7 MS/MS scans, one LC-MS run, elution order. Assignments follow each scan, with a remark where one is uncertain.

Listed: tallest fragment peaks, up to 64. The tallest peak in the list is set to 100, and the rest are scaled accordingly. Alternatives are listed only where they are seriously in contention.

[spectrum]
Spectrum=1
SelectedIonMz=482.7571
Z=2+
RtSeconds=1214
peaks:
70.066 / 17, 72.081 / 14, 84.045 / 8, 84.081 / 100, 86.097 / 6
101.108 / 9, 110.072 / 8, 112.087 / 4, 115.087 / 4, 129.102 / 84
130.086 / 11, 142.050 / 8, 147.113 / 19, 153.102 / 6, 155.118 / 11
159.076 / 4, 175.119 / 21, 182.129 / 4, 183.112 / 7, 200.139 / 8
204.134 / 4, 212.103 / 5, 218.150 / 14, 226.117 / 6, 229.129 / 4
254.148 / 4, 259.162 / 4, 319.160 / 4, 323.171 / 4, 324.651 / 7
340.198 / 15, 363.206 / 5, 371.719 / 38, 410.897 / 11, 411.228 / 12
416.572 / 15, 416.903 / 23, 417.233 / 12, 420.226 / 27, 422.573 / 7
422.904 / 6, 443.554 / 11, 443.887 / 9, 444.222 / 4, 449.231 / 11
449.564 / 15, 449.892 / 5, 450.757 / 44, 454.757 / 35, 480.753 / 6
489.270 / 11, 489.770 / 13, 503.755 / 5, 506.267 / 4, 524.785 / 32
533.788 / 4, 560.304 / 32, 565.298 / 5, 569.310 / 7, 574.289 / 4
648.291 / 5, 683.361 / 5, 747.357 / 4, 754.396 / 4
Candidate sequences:
* NRVMM[+15.9949]VAK, tentative, 50%
* NRVM[+15.9949]MVAK, tentative, 40%
Too few site-determining ions to place the modification firmly.
Marked peaks under the best match:
y1 +K: 147.11
y2 +A: 218.15
b5: 648.29
b5++: 324.65
b6 +V: 747.36
y1-H2O: 129.10
y1-NH3: 130.09
y2-H2O: 200.14
b6-CH4SO: 683.36
parent-CH4SO++: 450.76
immonium V: 72.08
immonium K-NH3: 84.08
immonium K: 101.11
immonium R-NH3: 112.09

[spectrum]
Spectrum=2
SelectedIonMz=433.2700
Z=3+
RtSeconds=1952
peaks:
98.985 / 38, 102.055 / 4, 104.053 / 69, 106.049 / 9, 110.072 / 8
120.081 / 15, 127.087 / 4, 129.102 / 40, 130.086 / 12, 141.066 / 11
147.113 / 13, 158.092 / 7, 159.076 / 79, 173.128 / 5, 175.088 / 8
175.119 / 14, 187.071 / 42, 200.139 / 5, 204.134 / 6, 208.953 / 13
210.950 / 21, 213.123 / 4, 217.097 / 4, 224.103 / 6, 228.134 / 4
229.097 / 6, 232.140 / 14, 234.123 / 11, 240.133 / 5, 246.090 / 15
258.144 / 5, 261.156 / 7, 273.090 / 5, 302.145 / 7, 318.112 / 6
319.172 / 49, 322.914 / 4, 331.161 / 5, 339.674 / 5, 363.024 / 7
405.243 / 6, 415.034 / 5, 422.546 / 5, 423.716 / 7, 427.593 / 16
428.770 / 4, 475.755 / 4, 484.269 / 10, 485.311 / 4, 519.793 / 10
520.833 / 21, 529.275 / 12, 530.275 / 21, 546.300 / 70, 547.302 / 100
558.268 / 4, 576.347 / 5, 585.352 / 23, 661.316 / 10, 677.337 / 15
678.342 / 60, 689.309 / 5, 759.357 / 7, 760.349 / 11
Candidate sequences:
* KEAIIRINVGGK, good, 90%
Marked peaks:
y1 +K: 147.11
y2 +G: 204.13
y3 +G: 261.16
y8++: 428.77
y9++ +I: 485.31
y10++ +A: 520.83
y11++ +E: 585.35
b2 +KE: 258.14
b11++: 576.35
y1-H2O: 129.10
y1-NH3: 130.09
b2-H2O: 240.13
b4-NH3++: 213.12
parent-NH3+++: 427.59
immonium E: 102.06

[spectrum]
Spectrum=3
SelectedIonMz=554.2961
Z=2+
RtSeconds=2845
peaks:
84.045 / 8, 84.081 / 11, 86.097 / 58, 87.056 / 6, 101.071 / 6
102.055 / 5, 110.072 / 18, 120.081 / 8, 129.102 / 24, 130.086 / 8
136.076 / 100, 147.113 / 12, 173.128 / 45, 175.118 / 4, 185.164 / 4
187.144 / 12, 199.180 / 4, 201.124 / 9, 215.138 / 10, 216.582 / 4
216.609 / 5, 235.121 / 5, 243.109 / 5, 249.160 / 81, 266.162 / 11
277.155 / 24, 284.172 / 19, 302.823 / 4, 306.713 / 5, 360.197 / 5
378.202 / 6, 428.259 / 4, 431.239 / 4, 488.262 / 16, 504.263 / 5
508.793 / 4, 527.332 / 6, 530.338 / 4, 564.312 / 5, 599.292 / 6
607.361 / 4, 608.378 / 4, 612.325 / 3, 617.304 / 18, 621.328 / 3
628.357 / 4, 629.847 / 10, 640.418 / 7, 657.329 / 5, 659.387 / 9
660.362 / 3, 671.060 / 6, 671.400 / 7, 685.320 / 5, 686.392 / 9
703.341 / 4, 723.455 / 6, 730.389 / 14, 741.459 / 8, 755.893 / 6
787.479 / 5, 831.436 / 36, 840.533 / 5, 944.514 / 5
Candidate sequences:
* YLTLEGFHK, firm, 99%
Marked peaks:
y1 +K: 147.11
y2 +H: 284.17
y3 +F: 431.24
y4 +G: 488.26
y5 +E: 617.30
y6 +L: 730.39
y7 +T: 831.44
y8 +L: 944.51
b2 +YL: 277.16
b3 +T: 378.20
y1-H2O: 129.10
y1-NH3: 130.09
y2-H2O: 266.16
y5-H2O: 599.29
a2: 249.16
internal LT-CO: 187.14
internal LT: 215.14
immonium E-H2O: 84.05
immonium K-NH3: 84.08
immonium L/I: 86.10
immonium E: 102.06
immonium H: 110.07
immonium F: 120.08
immonium Y: 136.08

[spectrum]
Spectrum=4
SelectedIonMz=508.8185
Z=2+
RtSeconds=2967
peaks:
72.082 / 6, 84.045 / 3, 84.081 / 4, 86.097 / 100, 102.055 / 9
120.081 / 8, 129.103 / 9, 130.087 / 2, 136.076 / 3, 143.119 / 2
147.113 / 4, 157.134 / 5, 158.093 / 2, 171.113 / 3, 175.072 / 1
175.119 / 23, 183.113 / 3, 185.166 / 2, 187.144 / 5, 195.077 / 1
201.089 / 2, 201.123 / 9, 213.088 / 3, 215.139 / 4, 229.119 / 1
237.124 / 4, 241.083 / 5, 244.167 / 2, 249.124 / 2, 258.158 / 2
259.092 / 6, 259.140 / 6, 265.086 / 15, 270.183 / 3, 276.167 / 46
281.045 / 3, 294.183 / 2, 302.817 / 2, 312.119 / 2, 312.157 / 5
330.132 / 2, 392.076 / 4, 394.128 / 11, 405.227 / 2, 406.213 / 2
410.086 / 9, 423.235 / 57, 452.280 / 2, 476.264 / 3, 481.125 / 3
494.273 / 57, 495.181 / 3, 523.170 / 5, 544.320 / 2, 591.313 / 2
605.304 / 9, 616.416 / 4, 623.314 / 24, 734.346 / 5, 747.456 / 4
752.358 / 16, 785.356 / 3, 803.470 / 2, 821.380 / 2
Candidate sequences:
* IGVMSLIRK, firm, 98%
Marked peaks:
y1 +K: 147.11
y5: 616.42
y6 +M: 747.46
y8++ +GV: 452.28
b2 +IG: 171.11
b3 +V: 270.18
y1-H2O: 129.10
y1-NH3: 130.09
a2: 143.12
immonium V: 72.08
immonium K-NH3: 84.08
immonium L/I: 86.10

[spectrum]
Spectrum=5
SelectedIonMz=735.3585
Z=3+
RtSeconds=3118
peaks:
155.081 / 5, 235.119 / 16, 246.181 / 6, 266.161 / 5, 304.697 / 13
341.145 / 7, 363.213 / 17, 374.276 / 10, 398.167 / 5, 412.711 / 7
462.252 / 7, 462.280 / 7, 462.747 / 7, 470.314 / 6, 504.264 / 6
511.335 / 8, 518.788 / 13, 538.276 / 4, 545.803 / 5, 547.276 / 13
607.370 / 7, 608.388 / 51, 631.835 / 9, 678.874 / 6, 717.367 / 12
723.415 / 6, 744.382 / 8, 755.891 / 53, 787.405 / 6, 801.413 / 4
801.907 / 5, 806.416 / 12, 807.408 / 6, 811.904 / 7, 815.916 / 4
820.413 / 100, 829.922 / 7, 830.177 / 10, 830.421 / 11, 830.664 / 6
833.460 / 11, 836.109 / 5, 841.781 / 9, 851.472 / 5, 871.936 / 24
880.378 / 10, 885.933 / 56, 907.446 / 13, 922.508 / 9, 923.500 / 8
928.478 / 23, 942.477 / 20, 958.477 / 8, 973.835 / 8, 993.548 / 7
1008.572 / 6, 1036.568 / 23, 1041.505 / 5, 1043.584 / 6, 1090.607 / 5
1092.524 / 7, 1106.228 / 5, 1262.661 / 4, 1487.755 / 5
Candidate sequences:
* TPGSWLQAEAAGQSSDDIKSR, tentative, 60%
Marked peaks:
y7: 820.41
y8 +S: 907.45
y10 +GQ: 1092.52
b10: 1041.51

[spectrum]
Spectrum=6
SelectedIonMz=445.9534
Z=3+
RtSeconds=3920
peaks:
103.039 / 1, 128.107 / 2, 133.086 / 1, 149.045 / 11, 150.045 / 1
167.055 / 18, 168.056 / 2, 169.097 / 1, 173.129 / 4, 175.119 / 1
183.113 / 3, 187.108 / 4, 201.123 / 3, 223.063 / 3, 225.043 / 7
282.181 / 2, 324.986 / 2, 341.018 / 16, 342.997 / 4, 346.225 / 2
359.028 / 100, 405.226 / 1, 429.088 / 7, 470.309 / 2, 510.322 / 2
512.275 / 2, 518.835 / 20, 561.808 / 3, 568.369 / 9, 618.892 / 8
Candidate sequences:
* VTVPALLRLTPR, good, 90%
Marked peaks:
y1 +R: 175.12
y8++: 470.31
y9++ +P: 518.84
y9+++: 346.23
y10++ +V: 568.37
y11++ +T: 618.89
b2 +VT: 201.12
y9-NH3++: 510.32
b2-H2O: 183.11
b3-H2O: 282.18
a2: 173.13

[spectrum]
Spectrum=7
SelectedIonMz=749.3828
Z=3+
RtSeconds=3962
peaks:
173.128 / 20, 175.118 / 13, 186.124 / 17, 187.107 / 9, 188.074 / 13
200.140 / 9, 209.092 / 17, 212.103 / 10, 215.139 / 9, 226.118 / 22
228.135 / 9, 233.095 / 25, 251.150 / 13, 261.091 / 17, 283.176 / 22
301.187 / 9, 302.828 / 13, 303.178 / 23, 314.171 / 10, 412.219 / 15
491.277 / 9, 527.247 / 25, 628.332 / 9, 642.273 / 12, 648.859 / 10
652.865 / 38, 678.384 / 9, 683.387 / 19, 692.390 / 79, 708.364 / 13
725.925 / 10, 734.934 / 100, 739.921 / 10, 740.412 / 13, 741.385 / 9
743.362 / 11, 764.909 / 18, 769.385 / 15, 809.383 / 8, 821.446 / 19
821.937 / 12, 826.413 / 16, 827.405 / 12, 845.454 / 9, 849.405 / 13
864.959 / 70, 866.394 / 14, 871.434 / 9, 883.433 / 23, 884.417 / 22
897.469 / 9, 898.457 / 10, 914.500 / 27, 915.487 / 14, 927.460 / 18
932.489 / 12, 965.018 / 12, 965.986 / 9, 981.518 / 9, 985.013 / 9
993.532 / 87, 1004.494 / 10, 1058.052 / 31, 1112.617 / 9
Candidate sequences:
* MEGTVSLLVFRQEEAFHPR, firm, 99%
Marked peaks:
y1 +R: 175.12
y5++: 314.17
y11++: 708.36
y12++ +L: 764.91
y13++ +L: 821.45
y14++ +S: 864.96
y15++ +V: 914.50
y16++ +T: 965.02
y17++ +G: 993.53
y18++ +E: 1058.05
b2 +ME: 261.09
y17-NH3++: 985.01
a2: 233.10

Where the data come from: The sample under study is from Mus musculus. Experimental condition: strain: NRAS-mutated mouse melanoma cells; material: cultured melanoma cells; medium: HAM F-12 with 10% fetal bovine serum; extract: anti-ARAF immunoprecipitation, on-bead tryptic digest. Protein cleavage by trypsin. Peptides were fragmented with HCD and the spectra were recorded on Q Exactive HF-X.